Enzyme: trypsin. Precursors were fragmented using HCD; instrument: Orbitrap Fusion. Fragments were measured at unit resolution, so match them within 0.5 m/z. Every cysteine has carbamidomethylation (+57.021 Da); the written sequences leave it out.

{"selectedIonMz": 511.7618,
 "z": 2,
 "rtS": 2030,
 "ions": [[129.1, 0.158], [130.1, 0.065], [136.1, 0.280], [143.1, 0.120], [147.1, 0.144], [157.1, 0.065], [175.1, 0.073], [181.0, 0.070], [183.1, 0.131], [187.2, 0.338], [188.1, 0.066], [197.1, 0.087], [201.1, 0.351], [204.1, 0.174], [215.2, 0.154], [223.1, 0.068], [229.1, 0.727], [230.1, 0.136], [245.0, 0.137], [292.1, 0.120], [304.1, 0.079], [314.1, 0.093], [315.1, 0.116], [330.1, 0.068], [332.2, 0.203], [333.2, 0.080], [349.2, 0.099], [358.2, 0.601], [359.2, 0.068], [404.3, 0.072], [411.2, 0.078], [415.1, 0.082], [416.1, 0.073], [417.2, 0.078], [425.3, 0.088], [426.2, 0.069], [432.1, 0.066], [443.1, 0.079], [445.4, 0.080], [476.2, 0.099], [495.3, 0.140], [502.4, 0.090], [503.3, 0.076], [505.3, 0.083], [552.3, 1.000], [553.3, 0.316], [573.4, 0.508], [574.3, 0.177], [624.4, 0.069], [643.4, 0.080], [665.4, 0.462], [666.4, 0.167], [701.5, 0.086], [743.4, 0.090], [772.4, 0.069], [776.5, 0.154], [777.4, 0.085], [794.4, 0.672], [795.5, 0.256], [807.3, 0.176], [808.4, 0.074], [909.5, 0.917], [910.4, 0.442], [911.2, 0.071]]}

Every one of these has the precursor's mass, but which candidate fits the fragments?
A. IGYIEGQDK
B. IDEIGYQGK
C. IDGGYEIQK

Answer: B (IDEIGYQGK). Matched b and y ions: 2 for A, 11 for B and 4 for C.

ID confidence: 0.99
Assigned peaks: 147.1 (y1), 204.1 (y2), 332.2 (y3), 495.3 (y4), 552.3 (y5), 665.4 (y6), 794.4 (y7), 909.5 (y8), 229.1 (b2), 358.2 (b3), 129.1 (y1-H2O), 187.2 (y2-NH3), 314.1 (y3-H2O), 315.1 (y3-NH3), 201.1 (a2), 330.1 (a3), 136.1 (Imm-Y), 359.2 (b3 isotope), 553.3 (y5 isotope), 666.4 (y6 isotope), 795.5 (y7 isotope), 910.4 (y8 isotope)